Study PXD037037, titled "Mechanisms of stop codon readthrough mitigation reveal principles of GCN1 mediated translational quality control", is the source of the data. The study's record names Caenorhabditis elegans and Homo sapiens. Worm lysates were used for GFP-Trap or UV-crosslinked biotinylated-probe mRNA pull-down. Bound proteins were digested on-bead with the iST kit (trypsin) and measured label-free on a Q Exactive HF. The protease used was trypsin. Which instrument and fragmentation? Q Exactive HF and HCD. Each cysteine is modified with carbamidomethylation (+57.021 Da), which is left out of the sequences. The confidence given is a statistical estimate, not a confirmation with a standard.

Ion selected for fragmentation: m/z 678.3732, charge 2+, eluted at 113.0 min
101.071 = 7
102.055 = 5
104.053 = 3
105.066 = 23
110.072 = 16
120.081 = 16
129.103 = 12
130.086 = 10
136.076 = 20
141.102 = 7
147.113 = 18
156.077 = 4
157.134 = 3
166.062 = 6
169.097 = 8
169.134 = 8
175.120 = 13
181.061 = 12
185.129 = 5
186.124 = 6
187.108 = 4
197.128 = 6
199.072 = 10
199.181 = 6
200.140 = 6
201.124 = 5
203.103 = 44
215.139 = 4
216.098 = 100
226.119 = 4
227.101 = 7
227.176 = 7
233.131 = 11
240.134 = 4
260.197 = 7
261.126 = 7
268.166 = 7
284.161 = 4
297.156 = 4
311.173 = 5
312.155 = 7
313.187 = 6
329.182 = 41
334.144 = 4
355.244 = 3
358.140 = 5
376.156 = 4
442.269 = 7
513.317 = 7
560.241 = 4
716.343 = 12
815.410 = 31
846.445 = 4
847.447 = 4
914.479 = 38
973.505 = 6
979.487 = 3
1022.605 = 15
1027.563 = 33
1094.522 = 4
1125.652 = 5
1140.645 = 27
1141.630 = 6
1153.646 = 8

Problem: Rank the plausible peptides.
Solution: SQLLVVRPEMPS
ID confidence: 0.99

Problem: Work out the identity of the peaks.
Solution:
101.071,imm(Q)
102.055,imm(E)
104.053,imm(M)
199.072,b2-17
199.181,internal-LL-28
203.103,y2
216.098,b2
227.101,internal-PE
227.176,internal-LL
311.173,b3-18
312.155,b3-17
329.182,b3
334.144,y3
355.244,internal-VVR
442.269,b4
560.241,y5
716.343,y6
815.410,y7
914.479,y8
1022.605,b9
1027.563,y9
1125.652,a10
1140.645,y10
1153.646,b10

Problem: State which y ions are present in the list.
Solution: y2, y3, y5, y6, y7, y8, y9 and y10.

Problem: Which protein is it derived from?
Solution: Vitellogenin-1 (vit-1, P55155, Caenorhabditis elegans), residues 1131 to 1142; the same sequence is also encoded elsewhere (other genes: 1).

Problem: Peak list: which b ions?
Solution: b2, b3, b4, b9 and b10.